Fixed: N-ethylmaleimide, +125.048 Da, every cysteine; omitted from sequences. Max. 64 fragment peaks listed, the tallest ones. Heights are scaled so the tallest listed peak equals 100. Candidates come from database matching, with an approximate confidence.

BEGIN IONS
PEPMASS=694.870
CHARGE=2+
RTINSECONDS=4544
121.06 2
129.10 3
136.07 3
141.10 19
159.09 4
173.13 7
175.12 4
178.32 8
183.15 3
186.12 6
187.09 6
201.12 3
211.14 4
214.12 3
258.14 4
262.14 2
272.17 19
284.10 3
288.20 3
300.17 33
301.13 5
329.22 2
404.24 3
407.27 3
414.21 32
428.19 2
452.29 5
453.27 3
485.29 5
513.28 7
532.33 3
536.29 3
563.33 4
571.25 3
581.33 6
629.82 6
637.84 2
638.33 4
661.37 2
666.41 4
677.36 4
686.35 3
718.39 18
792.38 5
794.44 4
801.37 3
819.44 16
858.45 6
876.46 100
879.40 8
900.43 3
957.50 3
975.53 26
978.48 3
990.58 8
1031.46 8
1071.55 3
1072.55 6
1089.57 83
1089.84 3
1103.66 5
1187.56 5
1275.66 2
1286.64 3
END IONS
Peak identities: 175.12 = y1+ +R | 288.20 = y2+ +L | 532.33 = y4+ +ML | 661.37 = y5+ +E | 718.39 = y6+ +G | 819.44 = y7+ +T | 876.46 = y8+ +G | 975.53 = y9+ +V | 1089.57 = y10+ +N | 1275.66 = y11+ +W | 638.33 = y11++ | 300.17 = b2+ +LW | 414.21 = b3+ +N | 513.28 = b4+ +V | 858.45 = y8-H2O+ | 957.50 = y9-H2O+ | 1071.55 = y10-H2O+ | 1072.55 = y10-NH3+ | 536.29 = y10-H2O++ | 629.82 = y11-NH3++ | 272.17 = a2+ | 485.29 = a4+ | 686.35 = parent-NH3++ | 186.12 = internal-NV-CO | 214.12 = internal-NV | 258.14 = internal-VGT | 301.13 = internal-WN | 159.09 = Imm-W
Assignment: LWNVGTGEMLLR
How sure: 99%
Close rivals: none
Modified residues: none | Formula: C62H101N17O17S | Calculated mass: 1387.7282 Da | Matched intensity: 71% | Bonds covered: 10 of 11 | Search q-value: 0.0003

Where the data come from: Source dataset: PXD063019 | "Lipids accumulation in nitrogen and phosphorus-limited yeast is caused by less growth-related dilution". The study's record names Yarrowia lipolytica and Rhodotorula toruloides. The sample: strain: IFO0880; material: cells; method: label-free data-dependent acquisition, Orbitrap Fusion Lumos. Digestion: trypsin. The fragments were produced by HCD.